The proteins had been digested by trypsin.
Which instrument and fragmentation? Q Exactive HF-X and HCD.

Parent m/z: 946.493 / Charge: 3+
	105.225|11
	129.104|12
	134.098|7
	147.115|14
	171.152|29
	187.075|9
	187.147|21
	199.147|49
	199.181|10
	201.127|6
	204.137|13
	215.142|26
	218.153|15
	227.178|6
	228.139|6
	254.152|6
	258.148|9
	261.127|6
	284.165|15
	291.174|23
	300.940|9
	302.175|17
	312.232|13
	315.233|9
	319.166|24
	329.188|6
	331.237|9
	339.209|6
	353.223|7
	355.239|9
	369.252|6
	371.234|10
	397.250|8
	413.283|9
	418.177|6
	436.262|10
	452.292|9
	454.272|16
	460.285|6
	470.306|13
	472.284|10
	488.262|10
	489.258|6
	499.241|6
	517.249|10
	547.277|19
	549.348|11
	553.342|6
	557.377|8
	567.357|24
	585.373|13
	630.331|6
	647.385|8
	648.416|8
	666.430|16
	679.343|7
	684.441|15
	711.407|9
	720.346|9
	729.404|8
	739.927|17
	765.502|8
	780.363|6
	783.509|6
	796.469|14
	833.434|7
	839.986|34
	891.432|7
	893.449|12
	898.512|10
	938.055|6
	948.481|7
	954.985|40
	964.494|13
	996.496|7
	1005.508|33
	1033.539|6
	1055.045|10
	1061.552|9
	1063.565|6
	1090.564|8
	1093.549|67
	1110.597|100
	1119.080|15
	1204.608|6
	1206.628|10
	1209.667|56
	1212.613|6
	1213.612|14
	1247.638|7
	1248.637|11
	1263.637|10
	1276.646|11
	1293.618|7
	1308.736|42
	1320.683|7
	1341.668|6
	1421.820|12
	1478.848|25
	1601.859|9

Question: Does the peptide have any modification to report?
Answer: Yes, namely deamidation on N25.

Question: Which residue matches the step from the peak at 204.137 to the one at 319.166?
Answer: Between the peaks lies a gap of 115.029, matching asparagine (N) with deamidation, for which the residue mass is 115.027.

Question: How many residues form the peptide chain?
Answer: Residues: 27.

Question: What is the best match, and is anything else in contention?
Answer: VVITGMGAVTPVGNTVETYWDSLKN[+0.9840]GK, 0.99

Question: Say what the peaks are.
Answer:
- y1-H2O, 129.10
- y1, 147.12
- a2, 171.15
- b2, 199.15
- y2, 204.14
- int. GAV, 228.14
- int. PVG, 254.15
- b3, 312.23
- y3, 319.17
- int. GAVT, 329.19
- int. VITG, 371.23
- int. VTPV, 397.25
- b4, 413.28
- b5-H2O, 452.29
- b5, 470.31
- y9-H2O++, 547.28
- y6, 647.39
- b8-H2O, 711.41
- b8, 729.40
- y8, 948.48
- y17++, 954.99
- y18-H2O++, 996.50
- y18++, 1005.51
- y19++, 1055.05
- y20++, 1090.56
- y9-H2O, 1093.55
- y21++, 1119.08
- y23-NH3++, 1204.61
- y10, 1212.61
- y24++, 1263.64
- y11, 1341.67

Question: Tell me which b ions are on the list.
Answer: b2, b3, b4, b5 and b8.

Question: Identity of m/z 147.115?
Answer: The m/z 147.115 peak is y1, meaning the last residue (K), charge 1+.